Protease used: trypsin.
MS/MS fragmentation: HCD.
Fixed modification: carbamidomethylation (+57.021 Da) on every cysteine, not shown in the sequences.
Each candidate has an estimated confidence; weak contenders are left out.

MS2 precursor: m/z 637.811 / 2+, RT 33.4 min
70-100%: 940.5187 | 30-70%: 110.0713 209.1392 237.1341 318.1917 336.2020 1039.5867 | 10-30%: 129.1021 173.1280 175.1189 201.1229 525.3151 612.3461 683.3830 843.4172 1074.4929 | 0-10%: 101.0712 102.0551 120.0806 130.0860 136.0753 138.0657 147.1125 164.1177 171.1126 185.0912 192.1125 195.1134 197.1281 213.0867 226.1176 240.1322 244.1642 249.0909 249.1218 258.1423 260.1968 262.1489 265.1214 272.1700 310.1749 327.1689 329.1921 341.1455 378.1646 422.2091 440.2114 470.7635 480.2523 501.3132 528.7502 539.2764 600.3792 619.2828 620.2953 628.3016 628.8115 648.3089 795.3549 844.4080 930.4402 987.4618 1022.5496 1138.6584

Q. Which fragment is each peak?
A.
175.1189	y1 +R
272.1700	y2 +P
329.1921	y3 +G
525.3151	y5 +PV
612.3461	y6 +S
683.3830	y7 +A
843.4172	y8 +C
422.2091	y8²⁺
930.4402	y9 +S
987.4618	y10 +G
1074.4929	y11 +S
201.1229	b2 +SL
528.7502	y11-H2O²⁺
327.1689	b4-H2O
173.1280	a2
628.8115	p-H2O²⁺
240.1322	int. LSG-H2O
258.1423	int. LSG

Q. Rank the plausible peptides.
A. {"SLSGSCASPVGPR": "99%"}
Probable second peptide in the scan: HVVPNEVVVQR/2 at m/z 638.36, with b2 237.1341, b3 336.2020, y4 501.3132, y5 600.3792, y8 940.5187, y9 1039.5867, y10 1138.6584